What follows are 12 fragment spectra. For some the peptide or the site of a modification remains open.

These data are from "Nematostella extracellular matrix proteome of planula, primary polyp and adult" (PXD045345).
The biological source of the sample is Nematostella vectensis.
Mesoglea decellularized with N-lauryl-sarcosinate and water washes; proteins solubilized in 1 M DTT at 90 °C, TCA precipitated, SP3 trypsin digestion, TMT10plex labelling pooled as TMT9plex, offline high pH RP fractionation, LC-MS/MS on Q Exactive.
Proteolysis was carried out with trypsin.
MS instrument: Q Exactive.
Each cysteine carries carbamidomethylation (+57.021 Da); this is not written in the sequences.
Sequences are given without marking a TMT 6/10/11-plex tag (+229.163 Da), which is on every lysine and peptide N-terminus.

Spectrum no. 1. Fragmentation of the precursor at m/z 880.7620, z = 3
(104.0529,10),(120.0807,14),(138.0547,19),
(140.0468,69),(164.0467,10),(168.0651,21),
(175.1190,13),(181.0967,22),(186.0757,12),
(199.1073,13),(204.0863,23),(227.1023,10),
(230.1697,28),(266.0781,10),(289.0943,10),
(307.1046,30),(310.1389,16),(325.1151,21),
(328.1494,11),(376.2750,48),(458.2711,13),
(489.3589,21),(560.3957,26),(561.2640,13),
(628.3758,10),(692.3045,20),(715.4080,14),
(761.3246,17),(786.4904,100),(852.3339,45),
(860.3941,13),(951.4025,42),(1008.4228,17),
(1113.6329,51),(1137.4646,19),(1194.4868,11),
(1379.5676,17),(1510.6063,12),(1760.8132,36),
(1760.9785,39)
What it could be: {"NGCMCVGEGANM[+15.9949]PTEPEAIK with an M+1 precursor": "90%"}
PTMs: oxidation on M12
Molecular formula: C102[13C]8H181N27[15N]2O37S4
Identified fragments:
- y5, 786.4904
- y8, 1113.6329
- y1, 376.2750
- b5, 852.3339
- b6, 951.4025
- tag ion, 230.1697
- y3, 560.3957
- internal PT-H2O, 181.0967
- y2, 489.3589
- b4, 692.3045
- b8, 1137.4646
- b7, 1008.4228
- b11, 1379.5676
- internal PTE-H2O, 310.1389
- internal PT, 199.1073
- y6^2, 458.2711
- b3, 561.2640
- internal PTE, 328.1494
- b9, 1194.4868
- immonium M, 104.0529
- internal EP, 227.1023

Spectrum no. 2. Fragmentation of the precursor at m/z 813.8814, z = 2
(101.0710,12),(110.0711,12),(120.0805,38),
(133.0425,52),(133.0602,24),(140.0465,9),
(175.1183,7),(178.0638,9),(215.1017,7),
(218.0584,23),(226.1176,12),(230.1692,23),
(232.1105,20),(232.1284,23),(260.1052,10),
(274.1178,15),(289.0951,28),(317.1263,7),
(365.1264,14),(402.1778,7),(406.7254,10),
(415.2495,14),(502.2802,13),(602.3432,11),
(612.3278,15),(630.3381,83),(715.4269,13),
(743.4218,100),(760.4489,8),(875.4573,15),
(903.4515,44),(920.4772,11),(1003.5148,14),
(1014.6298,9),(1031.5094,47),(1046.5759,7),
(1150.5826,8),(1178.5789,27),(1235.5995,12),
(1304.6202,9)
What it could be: {"GQSQLCQFGCVN": "99%"}
PTMs: only the fixed ones
Molecular formula: C64[13C]4H108N19[15N]O22S2
Identified fragments:
- b5, 743.4218
- b4, 630.3381
- immonium C(cam), 133.0425
- b7, 1031.5094
- b6, 903.4515
- immonium F, 120.0805
- internal CQ, 289.0951
- b8, 1178.5789
- y1, 133.0602
- internal GC, 218.0584
- tag ion, 230.1692
- y2, 232.1284
- internal CV-CO, 232.1105
- b4-H2O, 612.3278
- a6, 875.4573
- a7, 1003.5148
- internal FGC, 365.1264
- b2, 415.2495
- a5, 715.4269
- b3, 502.2802
- immonium Q, 101.0710
- b9, 1235.5995
- a4, 602.3432
- internal CV, 260.1052
- a8, 1150.5826
- internal QLC, 402.1778
- y2-NH3, 215.1017
- internal GCV, 317.1263

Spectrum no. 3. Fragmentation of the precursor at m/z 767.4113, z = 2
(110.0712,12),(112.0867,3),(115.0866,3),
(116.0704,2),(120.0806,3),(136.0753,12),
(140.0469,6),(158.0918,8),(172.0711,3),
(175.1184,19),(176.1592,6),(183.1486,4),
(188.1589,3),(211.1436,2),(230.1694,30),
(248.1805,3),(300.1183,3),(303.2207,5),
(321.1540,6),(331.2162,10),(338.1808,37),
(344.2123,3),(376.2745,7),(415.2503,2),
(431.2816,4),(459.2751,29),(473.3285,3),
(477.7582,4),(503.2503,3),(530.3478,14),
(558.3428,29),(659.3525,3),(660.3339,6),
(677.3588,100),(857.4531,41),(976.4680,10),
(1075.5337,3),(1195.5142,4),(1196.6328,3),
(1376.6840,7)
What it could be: {"TQVPSDPLEYR": "99%"}
PTMs: only the fixed ones
Molecular formula: C65[13C]4H109N16[15N]O22
Identified fragments:
- y5, 677.3588
- b6, 857.4531
- y2, 338.1808
- tag ion, 230.1694
- b2, 459.2751
- b3, 558.3428
- y1, 175.1184
- a3, 530.3478
- immonium Y, 136.0753
- y8, 976.4680
- b1, 331.2162
- y1-NH3, 158.0918
- y5-NH3, 660.3339
- y2-NH3, 321.1540
- a1, 303.2207
- a2, 431.2816
- internal PL-CO, 183.1486
- internal PSD, 300.1183
- y5-H2O, 659.3525
- immonium R-NH3, 112.0867
- y9, 1075.5337
- internal PLEY, 503.2503
- b9, 1196.6328
- internal PL, 211.1436

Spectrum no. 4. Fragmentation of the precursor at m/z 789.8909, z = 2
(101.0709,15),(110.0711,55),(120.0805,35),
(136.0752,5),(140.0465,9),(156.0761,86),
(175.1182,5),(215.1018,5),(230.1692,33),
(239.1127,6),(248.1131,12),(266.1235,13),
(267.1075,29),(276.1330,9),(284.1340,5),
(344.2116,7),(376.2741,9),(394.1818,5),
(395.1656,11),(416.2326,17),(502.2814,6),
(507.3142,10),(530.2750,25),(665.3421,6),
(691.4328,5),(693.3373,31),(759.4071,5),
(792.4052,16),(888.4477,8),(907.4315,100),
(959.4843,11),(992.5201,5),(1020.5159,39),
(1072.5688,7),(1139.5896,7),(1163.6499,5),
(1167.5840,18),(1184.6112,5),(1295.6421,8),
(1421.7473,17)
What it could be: {"NGEYVDLFQQH": "99%"}
PTMs: only the fixed ones
Molecular formula: C68[13C]4H104N17[15N]O22
Identified fragments:
- b6, 907.4315
- y1, 156.0761
- immonium H, 110.0711
- b7, 1020.5159
- immonium F, 120.0805
- tag ion, 230.1692
- b4, 693.3373
- y2-NH3, 267.1075
- b3, 530.2750
- b8, 1167.5840
- b5, 792.4052
- immonium Q, 101.0709
- y2-H2O, 266.1235
- y3-NH3, 395.1656
- internal FQ, 276.1330
- b9, 1295.6421
- b1, 344.2116
- a8, 1139.5896
- a3, 502.2814
- a4, 665.3421
- y3-H2O, 394.1818
- immonium Y, 136.0752
- a7, 992.5201
- y2, 284.1340
- internal VD, 215.1018

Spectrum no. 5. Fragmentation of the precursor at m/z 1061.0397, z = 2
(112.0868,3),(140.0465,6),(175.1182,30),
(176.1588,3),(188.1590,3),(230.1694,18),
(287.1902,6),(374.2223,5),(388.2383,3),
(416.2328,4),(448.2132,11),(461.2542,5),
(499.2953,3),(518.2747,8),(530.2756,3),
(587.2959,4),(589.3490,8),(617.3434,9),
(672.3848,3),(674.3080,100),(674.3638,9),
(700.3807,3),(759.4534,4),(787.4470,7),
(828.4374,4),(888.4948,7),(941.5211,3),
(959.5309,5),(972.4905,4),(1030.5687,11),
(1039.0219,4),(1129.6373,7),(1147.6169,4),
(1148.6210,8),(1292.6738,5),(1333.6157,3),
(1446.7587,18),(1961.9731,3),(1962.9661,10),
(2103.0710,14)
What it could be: {"GSSGVGLTAAVTTDPETGDR with an M+1 precursor": "99%"}
PTMs: only the fixed ones
Molecular formula: C84[13C]4H147N24[15N]O35
Identified fragments:
- y6, 674.3080
- y1, 175.1182
- tag ion, 230.1694
- b14, 1446.7587
- b10, 1030.5687
- y4, 448.2132
- b5, 617.3434
- b6, 674.3638
- a5, 589.3490
- b4, 518.2747
- b7, 787.4470
- b8, 888.4948
- b11, 1129.6373
- b1, 287.1902
- b9, 959.5309
- b2, 374.2223
- b3, 461.2542
- a7, 759.4534
- b9-H2O, 941.5211
- immonium R-NH3, 112.0868
- y13, 1333.6157

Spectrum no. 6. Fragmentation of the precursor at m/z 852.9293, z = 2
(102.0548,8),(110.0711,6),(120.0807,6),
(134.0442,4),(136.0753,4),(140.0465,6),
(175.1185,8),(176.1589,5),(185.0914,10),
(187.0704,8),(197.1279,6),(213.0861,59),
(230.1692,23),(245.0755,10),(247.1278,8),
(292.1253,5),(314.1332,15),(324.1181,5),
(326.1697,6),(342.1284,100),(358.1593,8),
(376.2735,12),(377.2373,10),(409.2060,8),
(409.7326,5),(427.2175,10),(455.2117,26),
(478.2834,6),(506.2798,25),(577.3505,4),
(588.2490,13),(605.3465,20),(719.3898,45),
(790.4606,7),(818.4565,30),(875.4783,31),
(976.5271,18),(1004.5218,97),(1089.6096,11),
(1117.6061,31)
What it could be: {"FEVNVGELPDEID": "99%"}
PTMs: only the fixed ones
Molecular formula: C73[13C]4H118N15[15N]O27
Identified fragments:
- internal PDE, 342.1284
- b7, 1004.5218
- internal PD, 213.0861
- b4, 719.3898
- b6, 875.4783
- b8, 1117.6061
- b5, 818.4565
- internal ELPD, 455.2117
- b2, 506.2798
- tag ion, 230.1692
- b3, 605.3465
- a7, 976.5271
- y5, 588.2490
- a8, 1089.6096
- b1, 377.2373
- internal PD-CO, 185.0914
- internal DE, 245.0755
- immonium E, 102.0548
- internal GE, 187.0704
- y3-H2O, 358.1593
- y2, 247.1278
- a5, 790.4606
- internal LPD, 326.1697
- a2, 478.2834
- immonium F, 120.0807
- internal PDE-H2O, 324.1181
- a3, 577.3505
- y1, 134.0442

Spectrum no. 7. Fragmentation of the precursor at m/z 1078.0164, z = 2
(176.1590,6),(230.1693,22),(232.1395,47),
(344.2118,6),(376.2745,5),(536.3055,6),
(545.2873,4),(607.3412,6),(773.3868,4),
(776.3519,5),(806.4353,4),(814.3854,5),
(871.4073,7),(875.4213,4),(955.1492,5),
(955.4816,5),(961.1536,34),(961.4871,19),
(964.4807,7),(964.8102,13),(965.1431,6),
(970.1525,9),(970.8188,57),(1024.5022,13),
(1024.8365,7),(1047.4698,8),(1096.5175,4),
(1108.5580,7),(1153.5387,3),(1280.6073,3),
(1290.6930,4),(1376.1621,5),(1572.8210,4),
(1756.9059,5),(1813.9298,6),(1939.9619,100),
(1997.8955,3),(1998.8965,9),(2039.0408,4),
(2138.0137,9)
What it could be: {"NGGSACVGDSSQAQACK": "40%"}
Identified fragments:
- tag ion, 230.1693
- b9, 1047.4698
- y8, 1108.5580
- y3, 607.3412
- y2, 536.3055
- b1, 344.2118
- b6, 776.3519
- y1, 376.2745
- y5, 806.4353
- b7, 875.4213
- b4, 545.2873
- y10, 1280.6073

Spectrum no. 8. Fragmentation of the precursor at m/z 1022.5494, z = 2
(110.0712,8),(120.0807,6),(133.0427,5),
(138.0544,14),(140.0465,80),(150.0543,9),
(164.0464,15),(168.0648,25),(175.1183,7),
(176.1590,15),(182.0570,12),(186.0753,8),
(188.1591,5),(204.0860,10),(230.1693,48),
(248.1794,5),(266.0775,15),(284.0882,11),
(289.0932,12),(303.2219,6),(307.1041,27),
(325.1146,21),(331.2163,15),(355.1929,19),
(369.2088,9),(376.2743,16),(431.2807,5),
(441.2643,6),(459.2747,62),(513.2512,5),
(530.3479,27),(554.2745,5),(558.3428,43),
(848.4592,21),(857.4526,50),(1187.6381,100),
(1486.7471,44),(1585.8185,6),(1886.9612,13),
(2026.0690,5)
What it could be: {"TQVPSDPLEYRPTQLA": "90%"}
PTMs: only the fixed ones
Molecular formula: C88[13C]4H147N22[15N]O29
Identified fragments:
- y10, 1187.6381
- b2, 459.2747
- b6, 857.4526
- tag ion, 230.1693
- y13, 1486.7471
- b3, 558.3428
- a3, 530.3479
- y7, 848.4592
- b1, 331.2163
- b2-H2O, 441.2643
- y14, 1585.8185
- a1, 303.2219
- a2, 431.2807

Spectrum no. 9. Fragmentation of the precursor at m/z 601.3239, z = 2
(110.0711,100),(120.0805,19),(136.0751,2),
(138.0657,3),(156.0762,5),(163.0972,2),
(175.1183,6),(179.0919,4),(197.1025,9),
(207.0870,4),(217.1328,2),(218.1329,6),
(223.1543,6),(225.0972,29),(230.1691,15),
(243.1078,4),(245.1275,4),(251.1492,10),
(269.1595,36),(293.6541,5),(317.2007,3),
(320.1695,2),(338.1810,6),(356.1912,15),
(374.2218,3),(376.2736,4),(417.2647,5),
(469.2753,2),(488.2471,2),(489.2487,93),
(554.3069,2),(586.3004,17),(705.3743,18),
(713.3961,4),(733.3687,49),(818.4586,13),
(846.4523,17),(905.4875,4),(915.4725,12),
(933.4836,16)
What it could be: {"SGDPFISHL": "99%"}
PTMs: only the fixed ones
Molecular formula: C52[13C]4H85N12[15N]O16
Identified fragments:
- immonium H, 110.0711
- b3, 489.2487
- b5, 733.3687
- y2, 269.1595
- internal SH, 225.0972
- immonium F, 120.0805
- a5, 705.3743
- b4, 586.3004
- b6, 846.4523
- b7, 933.4836
- y3, 356.1912
- tag ion, 230.1691
- a6, 818.4586
- b7-H2O, 915.4725
- y2-H2O, 251.1492
- internal SH-CO, 197.1025
- y3-H2O, 338.1810
- internal SH-H2O, 207.0870
- y6, 713.3961
- internal PF, 245.1275
- a7, 905.4875
- b2, 374.2218
- b1, 317.2007
- y4, 469.2753
- internal PF-CO, 217.1328

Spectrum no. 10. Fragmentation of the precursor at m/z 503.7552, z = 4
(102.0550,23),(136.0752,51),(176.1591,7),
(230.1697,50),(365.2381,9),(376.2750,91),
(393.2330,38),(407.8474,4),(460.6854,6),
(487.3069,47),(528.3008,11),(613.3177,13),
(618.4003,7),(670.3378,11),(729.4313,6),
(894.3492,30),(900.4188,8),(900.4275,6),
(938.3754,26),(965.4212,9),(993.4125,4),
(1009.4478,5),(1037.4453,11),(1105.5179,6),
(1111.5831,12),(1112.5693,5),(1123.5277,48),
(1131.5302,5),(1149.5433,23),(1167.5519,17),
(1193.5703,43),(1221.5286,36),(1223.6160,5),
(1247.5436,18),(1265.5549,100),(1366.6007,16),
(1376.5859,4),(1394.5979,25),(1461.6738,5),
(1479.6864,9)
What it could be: {"YYGGTEVIDEIEK with a calcium ion in place of two protons (+37.947 Da); the site is not settled": "90%"}
Identified fragments:
- b9, 1265.5549
- y1, 376.2750
- immonium Y, 136.0752
- tag ion, 230.1697
- y2-H2O, 487.3069
- b1, 393.2330
- b10, 1394.5979
- immonium E, 102.0550
- b9-H2O, 1247.5436
- a10, 1366.6007
- b3, 613.3177
- b4, 670.3378
- a2, 528.3008
- a1, 365.2381
- y5, 900.4188
- y3, 618.4003
- b6, 900.4275
- y4-H2O, 729.4313
- b10-H2O, 1376.5859

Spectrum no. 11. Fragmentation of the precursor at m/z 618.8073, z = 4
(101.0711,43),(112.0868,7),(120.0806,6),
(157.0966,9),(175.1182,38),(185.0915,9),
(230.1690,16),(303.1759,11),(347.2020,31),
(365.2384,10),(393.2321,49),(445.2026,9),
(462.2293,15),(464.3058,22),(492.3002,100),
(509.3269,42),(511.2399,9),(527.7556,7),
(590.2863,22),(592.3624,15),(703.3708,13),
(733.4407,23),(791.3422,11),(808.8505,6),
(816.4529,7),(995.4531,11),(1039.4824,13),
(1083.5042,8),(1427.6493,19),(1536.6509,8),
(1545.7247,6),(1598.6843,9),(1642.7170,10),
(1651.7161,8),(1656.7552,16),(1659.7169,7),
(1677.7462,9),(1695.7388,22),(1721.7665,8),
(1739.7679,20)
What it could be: {"YVQLPSEEVDTQLLQDATR plus a calcium ion in place of two protons (+37.947 Da), site not determined": "90%"}
Identified fragments:
- b2, 492.3002
- b1, 393.2321
- immonium Q, 101.0711
- y1, 175.1182
- y3, 347.2020
- b4, 733.4407
- a2, 464.3058
- y5, 590.2863
- y15, 1739.7679
- b10, 1427.6493
- b12, 1656.7552
- tag ion, 230.1690
- a3, 592.3624
- y4, 462.2293
- y6, 703.3708
- a1, 365.2384
- y14, 1642.7170
- y4-NH3, 445.2026
- internal PS, 185.0915
- internal PS-CO, 157.0966
- y15-H2O, 1721.7665
- immonium R-NH3, 112.0868
- y7, 816.4529

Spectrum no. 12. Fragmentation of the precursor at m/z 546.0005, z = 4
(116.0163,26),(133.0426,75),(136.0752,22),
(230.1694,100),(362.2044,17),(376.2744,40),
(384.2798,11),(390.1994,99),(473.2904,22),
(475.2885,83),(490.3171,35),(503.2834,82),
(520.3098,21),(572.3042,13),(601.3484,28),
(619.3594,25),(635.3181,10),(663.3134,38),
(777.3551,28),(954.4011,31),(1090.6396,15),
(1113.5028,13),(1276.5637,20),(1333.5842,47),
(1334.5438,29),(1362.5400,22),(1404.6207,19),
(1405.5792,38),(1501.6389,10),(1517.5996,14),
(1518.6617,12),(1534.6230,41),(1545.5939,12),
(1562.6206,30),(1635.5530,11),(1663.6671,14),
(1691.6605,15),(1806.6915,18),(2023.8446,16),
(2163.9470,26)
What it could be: {"CICNAGYAANAEENK plus a calcium ion in place of two protons (+37.947 Da), site not determined": "90%"}
Identified fragments:
- tag ion, 230.1694
- b1, 390.1994
- a2, 475.2885
- b2, 503.2834
- immonium C(cam), 133.0426
- y10, 1333.5842
- a12, 1534.6230
- y1, 376.2744
- b3, 663.3134
- y2, 490.3171
- y6-NH3, 954.4011
- b12, 1562.6206
- b4, 777.3551
- y3-H2O, 601.3484
- y3, 619.3594
- immonium Y, 136.0752
- y2-NH3, 473.2904
- y9, 1276.5637
- y11, 1404.6207
- a1, 362.2044
- b13, 1691.6605
- a13, 1663.6671
- y8, 1113.5028
- y12, 1518.6617
- b12-NH3, 1545.5939
- y12-NH3, 1501.6389
- a3, 635.3181